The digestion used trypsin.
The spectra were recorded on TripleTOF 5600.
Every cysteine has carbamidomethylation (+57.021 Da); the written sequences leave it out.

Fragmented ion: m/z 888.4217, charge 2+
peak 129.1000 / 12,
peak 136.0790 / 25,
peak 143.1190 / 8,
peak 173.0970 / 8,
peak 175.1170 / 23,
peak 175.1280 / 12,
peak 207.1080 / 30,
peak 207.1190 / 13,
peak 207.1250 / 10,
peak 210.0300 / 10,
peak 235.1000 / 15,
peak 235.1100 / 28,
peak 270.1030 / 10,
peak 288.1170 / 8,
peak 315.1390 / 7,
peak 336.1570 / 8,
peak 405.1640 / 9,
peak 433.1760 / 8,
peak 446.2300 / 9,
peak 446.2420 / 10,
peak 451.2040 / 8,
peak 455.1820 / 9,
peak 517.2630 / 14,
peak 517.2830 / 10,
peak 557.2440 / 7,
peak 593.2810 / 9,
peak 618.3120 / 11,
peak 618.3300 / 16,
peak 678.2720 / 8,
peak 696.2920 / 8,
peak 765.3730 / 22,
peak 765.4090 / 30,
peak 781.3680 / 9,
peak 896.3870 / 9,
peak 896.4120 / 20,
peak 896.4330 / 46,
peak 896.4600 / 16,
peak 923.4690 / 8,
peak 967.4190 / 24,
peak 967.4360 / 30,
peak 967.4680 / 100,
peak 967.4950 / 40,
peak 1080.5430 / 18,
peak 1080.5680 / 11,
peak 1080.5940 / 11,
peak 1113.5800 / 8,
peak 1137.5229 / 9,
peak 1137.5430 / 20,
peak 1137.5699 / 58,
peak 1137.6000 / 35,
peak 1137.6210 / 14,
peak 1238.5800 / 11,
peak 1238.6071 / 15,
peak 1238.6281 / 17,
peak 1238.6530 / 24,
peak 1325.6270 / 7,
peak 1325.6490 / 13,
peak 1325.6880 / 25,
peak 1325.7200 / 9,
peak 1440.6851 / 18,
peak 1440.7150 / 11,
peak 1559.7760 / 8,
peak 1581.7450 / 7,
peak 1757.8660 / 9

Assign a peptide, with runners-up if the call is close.
1. YATDSTGIAMFTAAAER (99%)

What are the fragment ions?
y1 175.1170, b2 235.1100, ATD internal 288.1170, b3 336.1570, TDST internal 405.1640, b4-18 433.1760, y4 446.2300, AMFT internal 451.2040, y5 517.2630, y6 618.3120, b7-18 678.2720, b7 696.2920, y8 896.4330, y9 967.4680, y10 1080.5430, y11 1137.5699, y12 1238.6281, y13 1325.6490, y14 1440.6851

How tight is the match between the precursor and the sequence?
Error in ppm: +5.2 (calculated m/z 888.4171).

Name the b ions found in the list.
b2, b3 and b7.

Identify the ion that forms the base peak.
Identity of m/z 967.4680: y9 - the last 9 residues (AMFTAAAER), charge 1+.

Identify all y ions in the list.
y1, y4, y5, y6, y8, y9, y10, y11, y12, y13 and y14.